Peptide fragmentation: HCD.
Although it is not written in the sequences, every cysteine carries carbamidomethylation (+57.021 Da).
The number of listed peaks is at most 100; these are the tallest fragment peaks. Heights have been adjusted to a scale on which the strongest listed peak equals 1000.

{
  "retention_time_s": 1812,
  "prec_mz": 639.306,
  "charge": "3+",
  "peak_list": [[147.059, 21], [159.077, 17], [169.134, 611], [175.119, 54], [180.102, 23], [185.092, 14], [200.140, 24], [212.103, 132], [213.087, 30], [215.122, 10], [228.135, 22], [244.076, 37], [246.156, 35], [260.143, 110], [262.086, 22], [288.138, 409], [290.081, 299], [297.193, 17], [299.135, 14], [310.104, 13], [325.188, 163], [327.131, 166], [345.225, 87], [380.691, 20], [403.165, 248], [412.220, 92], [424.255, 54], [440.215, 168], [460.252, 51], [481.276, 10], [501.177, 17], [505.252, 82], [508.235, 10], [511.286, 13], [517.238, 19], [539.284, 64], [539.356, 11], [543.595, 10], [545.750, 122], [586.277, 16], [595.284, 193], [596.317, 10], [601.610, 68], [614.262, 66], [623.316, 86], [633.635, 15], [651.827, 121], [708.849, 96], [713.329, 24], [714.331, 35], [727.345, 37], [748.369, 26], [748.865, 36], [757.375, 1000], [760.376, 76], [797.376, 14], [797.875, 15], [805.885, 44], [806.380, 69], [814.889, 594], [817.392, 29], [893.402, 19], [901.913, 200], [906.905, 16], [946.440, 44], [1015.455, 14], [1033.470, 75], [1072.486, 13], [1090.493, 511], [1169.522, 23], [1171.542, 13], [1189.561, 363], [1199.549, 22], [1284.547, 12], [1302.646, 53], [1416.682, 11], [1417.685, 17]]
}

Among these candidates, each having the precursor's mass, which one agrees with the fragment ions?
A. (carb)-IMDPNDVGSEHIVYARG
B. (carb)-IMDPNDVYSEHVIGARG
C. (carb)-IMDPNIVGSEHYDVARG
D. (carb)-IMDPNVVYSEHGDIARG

C fits best. The b and y ion matches total 9 for A, 9 for B, 18 for C and 10 for D.

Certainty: secure, 99%
Ion assignments: 185.092 = internal DP-28 | 200.140 = internal NI-28 | 212.103 = internal PN | 213.087 = internal DP | 228.135 = internal NI | 260.143 = a2 | 288.138 = b2 | 325.188 = internal PNI | 327.131 = internal DPN | 403.165 = b3 | 424.255 = internal PNIV | 440.215 = internal DPNI | 481.276 = internal PNIVG | 505.252 = y14^3+ | 508.235 = y9-18^2+ | 517.238 = y9^2+ | 543.595 = y15^3+ | 545.750 = y10^2+ | 586.277 = y11-18^2+ | 595.284 = y11^2+ | 614.262 = b5 | 633.635 = p-17^3+ | 651.827 = y12^2+ | 708.849 = y13^2+ | 727.345 = b6 | 748.369 = y14-18^2+ | 748.865 = y14-17^2+ | 757.375 = y14^2+ | 805.885 = y15-18^2+ | 806.380 = y15-17^2+ | 814.889 = y15^2+ | 817.392 = y7 | 946.440 = y8 | 1015.455 = y9-18 | 1033.470 = y9 | 1072.486 = y10-18 | 1090.493 = y10 | 1171.542 = y11-18 | 1189.561 = y11 | 1302.646 = y12 | 1416.682 = y13 | 1417.685 = y13 isotope